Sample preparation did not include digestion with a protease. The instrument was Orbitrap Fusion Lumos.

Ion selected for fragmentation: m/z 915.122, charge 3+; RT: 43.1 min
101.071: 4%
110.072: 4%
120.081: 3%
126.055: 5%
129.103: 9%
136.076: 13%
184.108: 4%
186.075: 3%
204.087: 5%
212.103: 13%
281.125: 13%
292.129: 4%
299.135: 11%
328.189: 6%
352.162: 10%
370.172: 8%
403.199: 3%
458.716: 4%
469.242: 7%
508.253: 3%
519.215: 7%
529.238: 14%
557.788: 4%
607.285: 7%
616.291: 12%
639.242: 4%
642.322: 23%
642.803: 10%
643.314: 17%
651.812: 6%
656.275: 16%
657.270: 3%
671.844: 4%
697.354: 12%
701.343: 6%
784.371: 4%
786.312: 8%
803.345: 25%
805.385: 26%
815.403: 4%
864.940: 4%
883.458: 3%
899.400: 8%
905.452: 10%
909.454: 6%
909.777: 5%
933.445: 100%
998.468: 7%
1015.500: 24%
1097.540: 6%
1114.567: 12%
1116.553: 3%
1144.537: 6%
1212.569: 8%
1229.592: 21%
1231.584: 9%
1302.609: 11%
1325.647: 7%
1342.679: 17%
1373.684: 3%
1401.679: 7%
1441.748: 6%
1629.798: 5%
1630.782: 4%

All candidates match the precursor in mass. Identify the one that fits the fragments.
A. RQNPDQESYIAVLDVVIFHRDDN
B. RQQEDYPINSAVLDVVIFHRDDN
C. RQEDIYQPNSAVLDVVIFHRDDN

Answer: C (RQEDIYQPNSAVLDVVIFHRDDN).

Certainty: almost certain
Assigned peaks: 101.071 is imm. Q, 110.072 is imm. H, 120.081 is imm. F, 136.076 is imm. Y, 184.108 is internal-PN-CO, 212.103 is internal-PN, 281.125 is internal-PNS-H2O, 292.129 is internal-YQ, 299.135 is internal-PNS, 328.189 is internal-VLD, 370.172 is internal-PNSA, 403.199 is b6(2+), 458.716 is y7(2+), 469.242 is internal-PNSAV, 508.253 is y8(2+), 519.215 is y4, 529.238 is b4, 557.788 is y9(2+), 607.285 is b10-H2O(2+), 616.291 is b10(2+), 639.242 is y5-NH3, 642.322 is b5, 642.803 is b11-H2O(2+), 651.812 is b11(2+), 656.275 is y5, 671.844 is y11(2+), 701.343 is b12(2+), 786.312 is y6-NH3, 803.345 is y6, 805.385 is b6, 815.403 is b14(2+), 864.940 is b15(2+), 899.400 is y7-NH3, 905.452 is a7, 909.454 is parent-NH3(3+), 933.445 is b7, 998.468 is y8-NH3, 1015.500 is y8, 1097.540 is y9-NH3, 1114.567 is y9, 1116.553 is a9, 1144.537 is b9, 1212.569 is y10-NH3, 1229.592 is y10, 1231.584 is b10, 1302.609 is b11, 1325.647 is y11-NH3, 1342.679 is y11, 1373.684 is a12, 1401.679 is b12, 1441.748 is y12, 1629.798 is b14